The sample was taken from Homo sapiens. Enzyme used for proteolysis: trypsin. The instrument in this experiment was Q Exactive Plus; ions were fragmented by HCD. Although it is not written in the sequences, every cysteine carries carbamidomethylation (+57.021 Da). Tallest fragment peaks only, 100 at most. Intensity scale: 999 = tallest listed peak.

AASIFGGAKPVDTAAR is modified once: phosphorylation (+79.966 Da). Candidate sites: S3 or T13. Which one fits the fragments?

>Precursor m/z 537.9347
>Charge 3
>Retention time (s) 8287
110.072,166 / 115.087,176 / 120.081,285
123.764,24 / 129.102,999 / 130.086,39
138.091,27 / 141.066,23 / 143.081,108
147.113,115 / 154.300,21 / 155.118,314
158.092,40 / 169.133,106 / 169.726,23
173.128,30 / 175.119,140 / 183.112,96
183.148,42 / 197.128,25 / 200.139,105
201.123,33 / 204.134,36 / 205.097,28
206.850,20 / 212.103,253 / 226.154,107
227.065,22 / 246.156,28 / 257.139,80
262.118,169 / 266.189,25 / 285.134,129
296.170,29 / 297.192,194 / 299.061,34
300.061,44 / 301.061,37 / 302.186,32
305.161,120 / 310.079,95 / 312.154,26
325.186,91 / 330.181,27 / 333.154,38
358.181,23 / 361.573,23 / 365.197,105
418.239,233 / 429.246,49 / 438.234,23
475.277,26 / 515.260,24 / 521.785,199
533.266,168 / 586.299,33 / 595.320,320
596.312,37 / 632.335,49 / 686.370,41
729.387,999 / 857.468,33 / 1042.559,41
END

For y4 at 418.239, y12++ at 595.320 and y7 at 729.387, S3 gives a match and placement on T13 gives none. The modified residue is S3: AAS[Phospho]IFGGAKPVDTAAR.

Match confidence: 99%
Labelled peaks:
729.39,y7
595.32,y12++
120.08,imm(F)
212.10,b3-H3PO4
418.24,y4
521.79,y11++
297.19,int. AKP
115.09,a2
262.12,int. FGG
533.27,y5
175.12,y1
143.08,b2
226.15,int. KP
169.13,int. PV-CO
365.20,y7++
200.14,int. AK
310.08,b3
325.19,b4-H3PO4
429.25,y8++
632.34,y6
686.37,y14-H3PO4++
1042.56,y11
158.09,y1-NH3
333.15,int. FGGA
586.30,b7-H3PO4
246.16,y2
205.10,int. FG
312.15,int. PVD
197.13,int. PV
515.26,y5-H2O